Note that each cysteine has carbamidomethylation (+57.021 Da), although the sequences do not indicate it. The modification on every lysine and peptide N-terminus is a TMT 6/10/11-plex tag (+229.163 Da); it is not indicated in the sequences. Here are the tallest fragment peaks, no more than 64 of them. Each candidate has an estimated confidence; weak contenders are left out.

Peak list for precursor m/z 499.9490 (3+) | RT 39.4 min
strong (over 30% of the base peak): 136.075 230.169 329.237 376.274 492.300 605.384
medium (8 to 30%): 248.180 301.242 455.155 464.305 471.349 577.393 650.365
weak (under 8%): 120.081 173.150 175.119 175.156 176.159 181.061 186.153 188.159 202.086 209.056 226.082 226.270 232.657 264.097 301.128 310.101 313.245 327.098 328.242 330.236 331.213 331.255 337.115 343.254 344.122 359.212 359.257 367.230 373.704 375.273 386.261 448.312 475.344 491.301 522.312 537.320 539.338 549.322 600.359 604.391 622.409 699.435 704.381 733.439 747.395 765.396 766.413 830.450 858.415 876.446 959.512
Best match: VYLQN[-17.0265]EYK (0.75)
What each peak is:
- y1, 376.274
- b2, 492.300
- tag ion, 230.169
- b1, 329.237
- imm. Y, 136.075
- b3, 605.384
- a1, 301.242
- a2, 464.305
- a3, 577.393
- y3-H2O, 650.365
- y4, 765.396
- y2, 539.338
- b4, 733.439
- int. QN[-17.0265], 226.082
- y2-NH3, 522.312

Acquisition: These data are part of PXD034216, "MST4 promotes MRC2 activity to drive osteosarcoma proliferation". This one is from Homo sapiens. The study examines how the kinase MST4 drives osteosarcoma cell proliferation. SaOS-2 osteosarcoma cells overexpressing MST4 were compared with empty-vector control cells (three dish replicates each) by TMT-labelled quantitative proteomics, with follow-up PRM validation and siRNA knockdown of candidate proteins. Peptides were generated by digestion with trypsin. How were the spectra acquired? On Orbitrap Fusion, using HCD.